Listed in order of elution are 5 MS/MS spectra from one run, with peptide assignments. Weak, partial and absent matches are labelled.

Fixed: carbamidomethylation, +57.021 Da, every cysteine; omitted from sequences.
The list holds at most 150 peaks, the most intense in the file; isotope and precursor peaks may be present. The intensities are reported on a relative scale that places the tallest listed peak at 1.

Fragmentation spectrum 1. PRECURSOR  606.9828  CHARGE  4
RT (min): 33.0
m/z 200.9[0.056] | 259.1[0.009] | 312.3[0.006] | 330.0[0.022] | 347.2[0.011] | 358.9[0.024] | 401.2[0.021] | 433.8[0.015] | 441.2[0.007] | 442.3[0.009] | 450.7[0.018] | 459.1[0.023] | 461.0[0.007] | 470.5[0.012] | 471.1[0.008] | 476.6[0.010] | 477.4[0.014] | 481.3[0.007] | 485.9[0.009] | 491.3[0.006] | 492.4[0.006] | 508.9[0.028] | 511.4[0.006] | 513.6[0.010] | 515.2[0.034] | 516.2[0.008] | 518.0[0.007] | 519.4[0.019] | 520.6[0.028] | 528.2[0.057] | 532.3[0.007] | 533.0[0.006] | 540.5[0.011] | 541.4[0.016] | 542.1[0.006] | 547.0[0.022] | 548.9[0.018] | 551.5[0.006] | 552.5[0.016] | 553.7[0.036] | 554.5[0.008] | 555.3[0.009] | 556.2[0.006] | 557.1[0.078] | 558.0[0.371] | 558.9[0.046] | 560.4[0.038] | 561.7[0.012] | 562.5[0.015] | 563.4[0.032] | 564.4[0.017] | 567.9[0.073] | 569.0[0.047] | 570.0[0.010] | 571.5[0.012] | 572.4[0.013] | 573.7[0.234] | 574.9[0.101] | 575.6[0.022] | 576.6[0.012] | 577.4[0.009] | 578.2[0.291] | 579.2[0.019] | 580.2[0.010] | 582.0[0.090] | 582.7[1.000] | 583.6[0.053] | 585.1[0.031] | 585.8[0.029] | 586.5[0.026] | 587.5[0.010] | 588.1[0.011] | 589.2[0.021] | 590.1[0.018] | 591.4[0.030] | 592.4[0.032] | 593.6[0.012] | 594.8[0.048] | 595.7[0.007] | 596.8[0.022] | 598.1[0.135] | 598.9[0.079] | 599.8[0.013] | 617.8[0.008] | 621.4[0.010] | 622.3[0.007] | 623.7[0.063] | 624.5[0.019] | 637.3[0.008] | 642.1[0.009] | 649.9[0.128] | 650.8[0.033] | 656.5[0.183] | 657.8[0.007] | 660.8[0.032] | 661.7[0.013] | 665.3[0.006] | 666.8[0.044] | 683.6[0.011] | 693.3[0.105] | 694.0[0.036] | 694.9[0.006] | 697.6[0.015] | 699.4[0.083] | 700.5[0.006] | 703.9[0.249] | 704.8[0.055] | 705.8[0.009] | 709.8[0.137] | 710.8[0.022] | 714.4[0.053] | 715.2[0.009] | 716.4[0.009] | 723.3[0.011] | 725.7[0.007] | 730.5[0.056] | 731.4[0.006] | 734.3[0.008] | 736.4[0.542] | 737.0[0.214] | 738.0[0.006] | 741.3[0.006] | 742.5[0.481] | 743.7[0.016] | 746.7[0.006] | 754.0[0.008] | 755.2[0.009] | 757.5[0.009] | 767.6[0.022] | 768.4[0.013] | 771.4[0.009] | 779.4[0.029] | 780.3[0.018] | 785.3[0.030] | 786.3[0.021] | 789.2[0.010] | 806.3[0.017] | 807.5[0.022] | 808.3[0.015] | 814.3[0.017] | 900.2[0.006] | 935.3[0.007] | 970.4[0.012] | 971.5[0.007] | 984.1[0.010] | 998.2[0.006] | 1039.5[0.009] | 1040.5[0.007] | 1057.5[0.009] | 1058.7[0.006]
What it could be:
1. AEEEGGS[Phospho]EEEGSDRS[Phospho]PQESKK (prob. 0.70)
2. AEEEGGS[Phospho]EEEGSDRSPQES[Phospho]KK (prob. 0.20)
3. AEEEGGS[Phospho]EEEGS[Phospho]DRSPQESKK (prob. 0.10)
These differ only in where the modification sits.
From protein: Neurofilament medium polypeptide (Nefm, P08553)
Precursor neutral mass: 2423.902 Da
Fragment ions (best match): 330.0 is b3; 459.1 is b4; 515.2 is b10-98^2; 578.2 is y9^2; 582.7 is prec-98^4; 649.9 is y11^2; 656.5 is y17^3; 699.4 is y6-17 or y18^3; 709.8 is y19-98^3; 714.4 is y12^2; 736.4 is y19-18^3; 742.5 is y19^3

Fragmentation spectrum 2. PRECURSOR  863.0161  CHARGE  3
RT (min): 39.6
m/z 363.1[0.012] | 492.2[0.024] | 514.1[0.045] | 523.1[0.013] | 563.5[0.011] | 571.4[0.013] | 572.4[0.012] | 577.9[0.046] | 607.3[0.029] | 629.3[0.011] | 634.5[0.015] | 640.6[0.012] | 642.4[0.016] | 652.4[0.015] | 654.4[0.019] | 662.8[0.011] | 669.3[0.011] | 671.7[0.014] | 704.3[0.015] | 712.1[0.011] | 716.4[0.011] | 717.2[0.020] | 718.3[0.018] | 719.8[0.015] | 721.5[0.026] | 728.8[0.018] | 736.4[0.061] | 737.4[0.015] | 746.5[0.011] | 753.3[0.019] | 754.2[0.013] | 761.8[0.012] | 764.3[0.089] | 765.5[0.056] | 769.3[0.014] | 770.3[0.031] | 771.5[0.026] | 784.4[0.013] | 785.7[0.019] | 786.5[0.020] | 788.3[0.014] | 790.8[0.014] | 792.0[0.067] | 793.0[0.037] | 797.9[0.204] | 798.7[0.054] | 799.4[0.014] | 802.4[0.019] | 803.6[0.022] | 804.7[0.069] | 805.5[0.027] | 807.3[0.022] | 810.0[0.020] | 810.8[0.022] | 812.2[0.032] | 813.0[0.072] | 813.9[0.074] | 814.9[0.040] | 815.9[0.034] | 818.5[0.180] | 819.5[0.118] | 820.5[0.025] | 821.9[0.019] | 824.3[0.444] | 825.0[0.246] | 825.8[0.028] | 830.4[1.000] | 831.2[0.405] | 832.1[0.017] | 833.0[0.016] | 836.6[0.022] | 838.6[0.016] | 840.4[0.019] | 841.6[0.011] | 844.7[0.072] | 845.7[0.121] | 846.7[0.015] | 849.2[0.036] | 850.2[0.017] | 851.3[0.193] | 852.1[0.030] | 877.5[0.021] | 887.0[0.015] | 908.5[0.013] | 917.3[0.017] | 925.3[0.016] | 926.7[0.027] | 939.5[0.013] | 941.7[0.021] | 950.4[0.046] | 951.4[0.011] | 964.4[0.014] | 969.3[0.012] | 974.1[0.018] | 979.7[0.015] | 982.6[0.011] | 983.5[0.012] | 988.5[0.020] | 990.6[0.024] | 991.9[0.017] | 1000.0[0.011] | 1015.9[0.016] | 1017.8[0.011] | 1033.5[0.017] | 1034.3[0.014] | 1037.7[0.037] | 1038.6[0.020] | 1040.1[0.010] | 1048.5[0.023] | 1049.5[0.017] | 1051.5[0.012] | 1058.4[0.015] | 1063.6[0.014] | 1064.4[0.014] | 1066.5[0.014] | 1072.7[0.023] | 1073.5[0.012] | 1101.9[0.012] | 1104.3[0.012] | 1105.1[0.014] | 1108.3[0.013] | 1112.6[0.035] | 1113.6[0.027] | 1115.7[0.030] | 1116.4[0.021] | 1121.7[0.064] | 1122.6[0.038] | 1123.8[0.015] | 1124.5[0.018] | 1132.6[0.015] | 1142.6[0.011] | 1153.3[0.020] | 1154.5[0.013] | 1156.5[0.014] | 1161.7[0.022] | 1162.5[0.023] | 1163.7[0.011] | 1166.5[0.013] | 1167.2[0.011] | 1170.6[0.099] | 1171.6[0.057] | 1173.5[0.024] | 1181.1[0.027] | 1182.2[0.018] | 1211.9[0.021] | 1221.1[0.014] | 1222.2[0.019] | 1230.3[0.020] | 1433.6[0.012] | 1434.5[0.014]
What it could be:
1. KNDGVKES[Phospho]SES[Phospho]TNTTIEDEDTK (prob. 0.25)
2. KNDGVKESS[Phospho]ES[Phospho]TNTTIEDEDTK (prob. 0.15)
3. KNDGVKES[Phospho]SESTNT[Phospho]TIEDEDTK (prob. 0.15)
4. KNDGVKES[Phospho]SEST[Phospho]NTTIEDEDTK (prob. 0.15)
5. another sequence or form (prob. 0.30)
These differ only in where the modification sits.
Precursor neutral mass: 2586.026 Da
Fragment ions (best match): 492.2 is y4; 607.3 is y5; 736.4 is y6; 737.4 is y6 isotope; 770.3 is b14-98^2; 830.4 is prec-98^3; 849.2 is y7; 850.2 is y7 isotope; 877.5 is b16-98^2; 950.4 is y8; 951.4 is y8 isotope; 988.5 is y17-98^2; 1048.5 is b18^2; 1115.7 is y19^2; 1121.7 is b20-98^2; 1170.6 is b20^2; 1181.1 is y21-98^2

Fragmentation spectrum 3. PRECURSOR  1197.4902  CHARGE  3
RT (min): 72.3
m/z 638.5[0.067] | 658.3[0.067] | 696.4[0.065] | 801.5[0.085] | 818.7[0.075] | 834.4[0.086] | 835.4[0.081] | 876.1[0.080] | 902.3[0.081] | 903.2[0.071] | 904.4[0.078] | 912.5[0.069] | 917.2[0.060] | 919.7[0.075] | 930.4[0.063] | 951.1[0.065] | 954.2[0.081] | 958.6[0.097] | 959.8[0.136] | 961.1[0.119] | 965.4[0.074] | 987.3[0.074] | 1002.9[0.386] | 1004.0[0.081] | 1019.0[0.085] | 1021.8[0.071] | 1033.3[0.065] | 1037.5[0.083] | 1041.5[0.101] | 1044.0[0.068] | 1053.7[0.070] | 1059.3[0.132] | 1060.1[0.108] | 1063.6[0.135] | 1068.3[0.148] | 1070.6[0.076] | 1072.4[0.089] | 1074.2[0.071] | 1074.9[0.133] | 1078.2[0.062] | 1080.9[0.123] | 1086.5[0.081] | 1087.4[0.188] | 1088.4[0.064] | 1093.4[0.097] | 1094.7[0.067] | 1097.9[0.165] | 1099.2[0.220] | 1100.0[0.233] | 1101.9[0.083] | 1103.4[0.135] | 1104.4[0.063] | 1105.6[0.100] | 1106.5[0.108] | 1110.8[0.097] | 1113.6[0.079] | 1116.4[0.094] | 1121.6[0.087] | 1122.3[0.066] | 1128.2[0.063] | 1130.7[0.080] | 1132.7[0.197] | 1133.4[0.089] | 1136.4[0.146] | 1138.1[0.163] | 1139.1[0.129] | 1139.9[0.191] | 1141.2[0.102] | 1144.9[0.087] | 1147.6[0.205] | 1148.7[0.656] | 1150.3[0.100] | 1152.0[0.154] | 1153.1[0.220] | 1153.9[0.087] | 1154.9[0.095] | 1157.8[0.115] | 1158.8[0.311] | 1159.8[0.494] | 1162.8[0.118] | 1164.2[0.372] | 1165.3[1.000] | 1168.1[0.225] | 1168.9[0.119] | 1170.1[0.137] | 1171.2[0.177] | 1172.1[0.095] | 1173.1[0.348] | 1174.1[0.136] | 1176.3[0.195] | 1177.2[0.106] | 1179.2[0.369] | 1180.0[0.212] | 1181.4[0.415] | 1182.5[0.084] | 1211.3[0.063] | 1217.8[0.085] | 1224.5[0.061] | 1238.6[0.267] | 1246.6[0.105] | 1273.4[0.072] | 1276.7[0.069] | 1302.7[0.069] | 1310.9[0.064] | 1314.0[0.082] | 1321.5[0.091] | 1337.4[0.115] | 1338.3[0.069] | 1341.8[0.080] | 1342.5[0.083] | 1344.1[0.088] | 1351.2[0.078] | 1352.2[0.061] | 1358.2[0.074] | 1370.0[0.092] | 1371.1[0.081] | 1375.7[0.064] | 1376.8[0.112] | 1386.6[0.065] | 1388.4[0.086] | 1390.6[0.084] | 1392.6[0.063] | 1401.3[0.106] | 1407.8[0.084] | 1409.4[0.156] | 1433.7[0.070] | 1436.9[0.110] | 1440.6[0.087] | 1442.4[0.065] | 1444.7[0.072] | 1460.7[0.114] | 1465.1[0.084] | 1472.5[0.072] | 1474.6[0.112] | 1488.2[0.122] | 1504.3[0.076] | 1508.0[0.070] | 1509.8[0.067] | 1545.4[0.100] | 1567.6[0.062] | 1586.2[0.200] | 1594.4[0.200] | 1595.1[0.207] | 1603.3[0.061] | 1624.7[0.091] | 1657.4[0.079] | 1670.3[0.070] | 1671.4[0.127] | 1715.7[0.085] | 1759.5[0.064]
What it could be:
1. [Acetyl]-AAM[Oxidation]APGGGGSGSGVNPFLS[Phospho]DSDEDDDEVAATEDRR (prob. 0.40)
2. [Acetyl]-AAM[Oxidation]APGGGGSGSGVNPFLSDS[Phospho]DEDDDEVAATEDRR (prob. 0.40)
3. [Acetyl]-AAM[Oxidation]APGGGGSGSGVNPFLSDSDEDDDEVAAT[Phospho]EDRR (prob. 0.05)
4. another sequence or form (prob. 0.15)
These differ only in where the modification sits.
From protein: RAB11-binding protein RELCH (Relch, Q148V7)
Precursor neutral mass: 3589.449 Da
Fragment ions (best match): 658.3 is y5-18; 1002.9 is y17^2; 1159.8 is y34^3; 1165.3 is prec-98^3; 1181.4 is y20^2; 1238.6 is y21^2; 1276.7 is y11; 1460.7 is y27^2

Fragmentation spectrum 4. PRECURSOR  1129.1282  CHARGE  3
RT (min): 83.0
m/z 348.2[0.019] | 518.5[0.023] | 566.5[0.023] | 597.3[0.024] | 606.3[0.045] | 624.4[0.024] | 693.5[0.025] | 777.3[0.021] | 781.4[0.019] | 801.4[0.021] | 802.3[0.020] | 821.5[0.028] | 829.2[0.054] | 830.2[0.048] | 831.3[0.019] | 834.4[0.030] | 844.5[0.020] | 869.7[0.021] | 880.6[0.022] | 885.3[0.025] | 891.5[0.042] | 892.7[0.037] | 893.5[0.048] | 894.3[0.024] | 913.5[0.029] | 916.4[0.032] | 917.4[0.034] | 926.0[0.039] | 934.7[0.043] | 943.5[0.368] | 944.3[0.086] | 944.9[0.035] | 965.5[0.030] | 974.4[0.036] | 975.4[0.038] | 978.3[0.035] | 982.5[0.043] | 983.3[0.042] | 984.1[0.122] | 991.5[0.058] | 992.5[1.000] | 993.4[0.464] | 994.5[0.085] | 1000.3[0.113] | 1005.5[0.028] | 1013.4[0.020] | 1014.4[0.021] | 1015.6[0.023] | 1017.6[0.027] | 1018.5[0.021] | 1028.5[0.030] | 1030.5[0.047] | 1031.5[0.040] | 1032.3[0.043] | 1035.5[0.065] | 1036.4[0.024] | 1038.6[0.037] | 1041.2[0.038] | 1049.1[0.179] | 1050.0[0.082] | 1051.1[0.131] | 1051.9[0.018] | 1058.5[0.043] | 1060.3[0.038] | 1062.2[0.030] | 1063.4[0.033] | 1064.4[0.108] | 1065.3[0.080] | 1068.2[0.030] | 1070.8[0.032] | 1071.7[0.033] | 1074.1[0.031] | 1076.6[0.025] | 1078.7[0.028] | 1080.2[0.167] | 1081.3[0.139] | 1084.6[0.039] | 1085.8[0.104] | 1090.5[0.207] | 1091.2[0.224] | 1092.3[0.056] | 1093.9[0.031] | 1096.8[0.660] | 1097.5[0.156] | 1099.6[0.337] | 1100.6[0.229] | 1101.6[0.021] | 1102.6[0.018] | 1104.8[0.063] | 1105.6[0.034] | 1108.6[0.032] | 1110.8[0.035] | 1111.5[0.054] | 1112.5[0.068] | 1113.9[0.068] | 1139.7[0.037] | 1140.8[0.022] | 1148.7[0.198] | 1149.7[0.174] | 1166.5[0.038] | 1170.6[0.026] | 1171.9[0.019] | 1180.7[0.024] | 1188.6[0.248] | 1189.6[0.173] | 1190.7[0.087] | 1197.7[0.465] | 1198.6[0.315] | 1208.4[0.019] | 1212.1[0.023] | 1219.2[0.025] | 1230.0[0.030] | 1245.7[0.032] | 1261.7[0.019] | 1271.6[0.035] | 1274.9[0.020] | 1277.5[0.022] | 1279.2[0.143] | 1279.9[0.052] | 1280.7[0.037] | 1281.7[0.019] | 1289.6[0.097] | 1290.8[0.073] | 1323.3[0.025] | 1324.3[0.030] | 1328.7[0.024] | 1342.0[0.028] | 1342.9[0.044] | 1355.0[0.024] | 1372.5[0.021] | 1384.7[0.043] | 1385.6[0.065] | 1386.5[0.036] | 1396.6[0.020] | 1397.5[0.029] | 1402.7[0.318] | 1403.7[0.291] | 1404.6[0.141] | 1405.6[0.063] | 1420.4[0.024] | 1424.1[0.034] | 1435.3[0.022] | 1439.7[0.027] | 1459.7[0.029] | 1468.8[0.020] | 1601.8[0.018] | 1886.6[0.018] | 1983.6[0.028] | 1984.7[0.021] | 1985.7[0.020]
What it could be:
1. HFTEQWYPVTLPTGS[Phospho]GGS[Phospho]GGMGSGGGGGSGGGSGGK (prob. 0.50)
2. HFTEQWYPVTLPT[Phospho]GSGGS[Phospho]GGMGSGGGGGSGGGSGGK (prob. 0.15)
3. HFTEQWYPVTLPT[Phospho]GS[Phospho]GGSGGMGSGGGGGSGGGSGGK (prob. 0.10)
4. HFTEQWYPVTLPTGSGGS[Phospho]GGMGS[Phospho]GGGGGSGGGSGGK (prob. 0.05)
5. another sequence or form (prob. 0.20)
These differ only in where the modification sits.
Precursor neutral mass: 3384.363 Da
Fragment ions (best match): 348.2 is y4; 606.3 is y8; 777.3 is y11; 834.4 is y12; 891.5 is y13; 893.5 is y23^2; 943.5 is y25-98^2 or y24^2; 992.5 is b7 or y25^2; 1000.3 is y26-98^2; 1035.5 is y15; 1036.4 is y15 isotope; 1049.1 is y26^2; 1090.5 is y27-18^2; 1096.8 is prec-98^3; 1099.6 is y27^2; 1148.7 is y29-98^2 or y28^2; 1166.5 is y16; 1170.6 is b9-18; 1188.6 is b9; 1189.6 is b9 isotope; 1197.7 is y29^2; 1271.6 is b10-18; 1279.2 is y30^2; 1280.7 is y18; 1281.7 is y18 isotope; 1289.6 is b10; 1290.8 is b10 isotope; 1402.7 is b11; 1403.7 is b11 isotope; 1886.6 is y24; 1983.6 is y25; 1984.7 is y25 isotope

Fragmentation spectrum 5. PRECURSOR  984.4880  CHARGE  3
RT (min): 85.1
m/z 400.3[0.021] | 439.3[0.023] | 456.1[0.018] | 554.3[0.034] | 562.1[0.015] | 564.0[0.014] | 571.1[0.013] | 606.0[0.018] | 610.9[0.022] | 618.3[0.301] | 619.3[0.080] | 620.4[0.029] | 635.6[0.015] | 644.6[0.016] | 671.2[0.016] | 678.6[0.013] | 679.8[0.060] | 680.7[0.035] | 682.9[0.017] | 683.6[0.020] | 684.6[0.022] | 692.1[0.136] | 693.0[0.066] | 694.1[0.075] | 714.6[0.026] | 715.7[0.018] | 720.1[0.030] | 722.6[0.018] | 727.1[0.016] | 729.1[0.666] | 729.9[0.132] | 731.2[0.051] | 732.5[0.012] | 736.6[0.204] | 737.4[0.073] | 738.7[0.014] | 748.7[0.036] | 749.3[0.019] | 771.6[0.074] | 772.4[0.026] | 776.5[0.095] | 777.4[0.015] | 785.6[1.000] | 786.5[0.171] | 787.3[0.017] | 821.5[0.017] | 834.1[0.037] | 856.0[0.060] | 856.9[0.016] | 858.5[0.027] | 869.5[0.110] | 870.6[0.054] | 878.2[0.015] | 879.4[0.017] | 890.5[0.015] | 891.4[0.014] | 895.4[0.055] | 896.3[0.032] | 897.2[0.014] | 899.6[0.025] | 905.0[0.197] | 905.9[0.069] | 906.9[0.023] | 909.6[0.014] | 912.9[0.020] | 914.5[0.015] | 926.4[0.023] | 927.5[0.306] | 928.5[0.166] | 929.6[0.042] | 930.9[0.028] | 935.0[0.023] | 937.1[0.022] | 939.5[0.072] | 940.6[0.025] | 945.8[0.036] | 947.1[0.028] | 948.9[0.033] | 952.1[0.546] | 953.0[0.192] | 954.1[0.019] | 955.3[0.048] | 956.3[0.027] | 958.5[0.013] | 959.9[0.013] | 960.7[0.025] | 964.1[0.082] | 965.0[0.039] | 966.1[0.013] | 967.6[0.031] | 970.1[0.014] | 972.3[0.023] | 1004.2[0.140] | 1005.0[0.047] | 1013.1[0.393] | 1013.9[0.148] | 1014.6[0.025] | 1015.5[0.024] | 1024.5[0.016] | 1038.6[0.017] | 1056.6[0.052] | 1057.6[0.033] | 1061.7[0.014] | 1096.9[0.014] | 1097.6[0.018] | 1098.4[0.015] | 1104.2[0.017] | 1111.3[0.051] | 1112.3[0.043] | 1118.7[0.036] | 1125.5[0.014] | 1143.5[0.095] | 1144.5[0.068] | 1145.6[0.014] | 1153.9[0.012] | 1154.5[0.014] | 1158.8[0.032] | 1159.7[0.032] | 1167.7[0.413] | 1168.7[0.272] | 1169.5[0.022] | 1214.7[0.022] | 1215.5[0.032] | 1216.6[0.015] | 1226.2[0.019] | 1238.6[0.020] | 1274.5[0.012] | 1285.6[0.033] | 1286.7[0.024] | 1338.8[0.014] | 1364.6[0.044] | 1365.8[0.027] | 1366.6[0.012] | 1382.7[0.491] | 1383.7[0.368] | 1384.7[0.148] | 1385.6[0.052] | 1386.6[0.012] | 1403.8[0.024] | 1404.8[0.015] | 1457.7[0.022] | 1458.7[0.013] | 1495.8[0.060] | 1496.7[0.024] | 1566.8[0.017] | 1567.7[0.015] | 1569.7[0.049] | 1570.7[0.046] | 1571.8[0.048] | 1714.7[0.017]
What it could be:
1. RRGSGSVDET[Phospho]LFALPAASEPVIPSSAEK (prob. 0.45)
2. RRGSGS[Phospho]VDETLFALPAASEPVIPSSAEK (prob. 0.20)
3. RRGS[Phospho]GSVDETLFALPAASEPVIPSSAEK (prob. 0.20)
These differ only in where the modification sits.
From protein: Reticulon-4 (Rtn4, Q99P72)
Precursor neutral mass: 2950.442 Da
Fragment ions (best match): 439.3 is b4-18; 618.3 is y6; 619.3 is y6 isotope; 679.8 is b13-98^2; 692.1 is y14^2; 729.1 is b13^2; 731.2 is y7; 736.6 is b14-98^2; 776.5 is b14-18^2; 785.6 is b14^2; 856.0 is b17-98^2; 869.5 is b16^2; 899.6 is b18-98^2; 905.0 is b17^2 or y18-18^2; 927.5 is y9; 928.5 is y9 isotope; 952.1 is prec-98^3; 964.1 is b19-98^2; 1004.2 is b19-18^2; 1013.1 is b19^2; 1056.6 is y10; 1057.6 is y10 isotope; 1118.7 is b22-98^2; 1143.5 is y11; 1144.5 is y11 isotope; 1167.7 is b22^2; 1214.7 is y12; 1285.6 is y13; 1286.7 is y13 isotope; 1382.7 is y14; 1383.7 is y14 isotope; 1495.8 is y15; 1496.7 is y15 isotope; 1569.7 is b14; 1570.7 is b14 isotope

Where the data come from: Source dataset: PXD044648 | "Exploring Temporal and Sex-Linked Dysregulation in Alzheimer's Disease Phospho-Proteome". Sample: Mus musculus. The protein sample was treated with trypsin for digestion. Instrument used: LTQ Orbitrap Elite. Fragmentation used: CID. MS2 resolution: low (0.5 m/z tolerance).